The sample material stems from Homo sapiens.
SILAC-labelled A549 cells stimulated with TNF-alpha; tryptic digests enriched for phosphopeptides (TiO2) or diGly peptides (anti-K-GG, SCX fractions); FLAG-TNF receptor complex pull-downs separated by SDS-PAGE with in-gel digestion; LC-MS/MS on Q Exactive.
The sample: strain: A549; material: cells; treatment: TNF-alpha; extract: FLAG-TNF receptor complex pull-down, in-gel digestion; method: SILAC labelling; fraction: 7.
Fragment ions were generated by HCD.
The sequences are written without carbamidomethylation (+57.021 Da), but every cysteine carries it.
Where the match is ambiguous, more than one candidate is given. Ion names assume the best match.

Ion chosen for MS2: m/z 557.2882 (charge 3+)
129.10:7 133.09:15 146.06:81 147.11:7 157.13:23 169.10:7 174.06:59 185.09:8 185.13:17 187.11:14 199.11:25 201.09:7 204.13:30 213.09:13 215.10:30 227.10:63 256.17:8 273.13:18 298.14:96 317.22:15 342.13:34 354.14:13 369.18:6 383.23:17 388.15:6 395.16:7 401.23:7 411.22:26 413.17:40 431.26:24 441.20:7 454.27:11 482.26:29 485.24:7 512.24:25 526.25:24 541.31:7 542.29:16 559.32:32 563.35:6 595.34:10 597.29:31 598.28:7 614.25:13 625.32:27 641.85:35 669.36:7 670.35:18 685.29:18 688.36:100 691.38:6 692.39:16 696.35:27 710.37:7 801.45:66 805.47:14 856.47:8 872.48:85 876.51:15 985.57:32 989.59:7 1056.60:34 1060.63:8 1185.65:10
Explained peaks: {"y1": 147.11, "y2": 204.13, "y3": 317.22, "y4": 431.26, "y5": 559.32, "y6": 688.36, "y7": 801.45, "y7++": 401.23, "y8": 872.48, "y9": 985.57, "y10": 1056.60, "y11": 1185.65, "y12++": 641.85, "b1": 174.06, "b2": 273.13, "b3": 388.15, "b5": 614.25, "b6": 685.29, "y1-H2O": 129.10, "y2-NH3": 187.11, "y5-NH3": 542.29, "y6-H2O": 670.35, "a1": 146.06, "AL-CO internal": 157.13, "DP-CO internal": 185.09, "AL internal": 185.13, "PE-CO internal": 199.11, "EA internal": 201.09, "DP internal": 213.09, "VD internal": 215.10, "PE internal": 227.10, "ALA internal": 256.17, "PEA internal": 298.14, "DPE internal": 342.13, "PEAL internal": 411.22, "DPEA internal": 413.17, "VDPE internal": 441.20, "PEALA internal": 482.26, "IEQN internal": 485.24, "PEALAI internal": 595.34}
Interpretation: [Acetyl]-MVDPEALAIEQNLGK
Chance of being right: 99%
Explained intensity: 79%; Cleavages seen: 14 of 14; Order not shown by the fragments: none